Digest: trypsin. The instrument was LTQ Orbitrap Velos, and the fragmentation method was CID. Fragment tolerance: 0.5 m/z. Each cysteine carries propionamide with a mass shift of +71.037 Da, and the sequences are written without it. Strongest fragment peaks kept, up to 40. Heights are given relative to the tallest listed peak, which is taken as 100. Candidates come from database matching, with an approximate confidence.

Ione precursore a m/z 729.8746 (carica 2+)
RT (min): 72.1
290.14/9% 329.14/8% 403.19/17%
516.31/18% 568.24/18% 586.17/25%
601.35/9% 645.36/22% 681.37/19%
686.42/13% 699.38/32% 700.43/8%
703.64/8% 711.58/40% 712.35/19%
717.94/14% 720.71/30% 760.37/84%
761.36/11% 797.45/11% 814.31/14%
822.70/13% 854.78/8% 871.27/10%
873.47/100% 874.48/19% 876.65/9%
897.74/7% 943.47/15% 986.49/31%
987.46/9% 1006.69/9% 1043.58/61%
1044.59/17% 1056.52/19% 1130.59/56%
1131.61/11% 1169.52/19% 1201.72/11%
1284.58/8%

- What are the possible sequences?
  AGEASGLLDEILDR 99%

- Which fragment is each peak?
  290.14 → y2
329.14 → b4
403.19 → y3
516.31 → y4
568.24 → b7-H2O
586.17 → b7
601.35 → y11^2+
645.36 → y5
681.37 → b8-H2O
699.38 → b8
700.43 → b8 isotope
720.71 → precursor-H2O^2+
760.37 → y6
761.36 → y6 isotope
814.31 → b9
873.47 → y7
874.48 → y7 isotope
943.47 → b10
986.49 → y8
987.46 → y8 isotope
1043.58 → y9
1044.59 → y9 isotope
1056.52 → b11
1130.59 → y10
1131.61 → y10 isotope
1169.52 → b12
1201.72 → y11
1284.58 → b13

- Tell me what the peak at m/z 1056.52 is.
  The peak at m/z 1056.52 is the ion b11, which here means the first 11 residues (AGEASGLLDEI), charge 1+.